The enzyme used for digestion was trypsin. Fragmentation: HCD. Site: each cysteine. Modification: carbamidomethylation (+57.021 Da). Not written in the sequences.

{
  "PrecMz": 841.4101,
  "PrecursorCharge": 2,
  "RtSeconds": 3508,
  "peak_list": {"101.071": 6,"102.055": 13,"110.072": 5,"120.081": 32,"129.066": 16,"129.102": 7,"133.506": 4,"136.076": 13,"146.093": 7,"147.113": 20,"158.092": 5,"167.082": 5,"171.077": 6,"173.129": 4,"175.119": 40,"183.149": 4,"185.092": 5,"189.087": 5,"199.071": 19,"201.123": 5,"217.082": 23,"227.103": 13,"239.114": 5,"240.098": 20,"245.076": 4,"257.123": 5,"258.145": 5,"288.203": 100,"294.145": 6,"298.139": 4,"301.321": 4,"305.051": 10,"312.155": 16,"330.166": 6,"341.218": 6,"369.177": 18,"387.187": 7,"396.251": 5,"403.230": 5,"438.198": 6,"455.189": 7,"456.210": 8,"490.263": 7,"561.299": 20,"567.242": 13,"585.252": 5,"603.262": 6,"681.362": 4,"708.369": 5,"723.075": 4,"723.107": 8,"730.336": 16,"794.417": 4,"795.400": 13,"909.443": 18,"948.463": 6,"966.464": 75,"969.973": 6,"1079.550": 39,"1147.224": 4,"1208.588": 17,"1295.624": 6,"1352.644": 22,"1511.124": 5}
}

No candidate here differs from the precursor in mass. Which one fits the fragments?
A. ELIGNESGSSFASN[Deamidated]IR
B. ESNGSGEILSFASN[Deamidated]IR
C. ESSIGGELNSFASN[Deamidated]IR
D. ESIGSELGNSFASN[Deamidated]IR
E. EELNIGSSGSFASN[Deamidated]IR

D, sequence ESIGSELGNSFASN[Deamidated]IR.

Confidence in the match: secure
Explained peaks:
102.055: a1
120.081: imm F
158.092: y1-NH3
173.129: internal SI-CO
175.119: y1
189.087: a2
199.071: b2-H2O
201.123: internal SI
217.082: b2
258.145: internal SIG
288.203: y2
312.155: b3-H2O
330.166: b3
369.177: b4-H2O
387.187: b4
403.230: y3
456.210: b5-H2O
490.263: y4
561.299: y5
585.252: b6-H2O
603.262: b6
708.369: y6
795.400: y7
909.443: y8
966.464: y9
1079.550: y10
1208.588: y11
1295.624: y12
1352.644: y13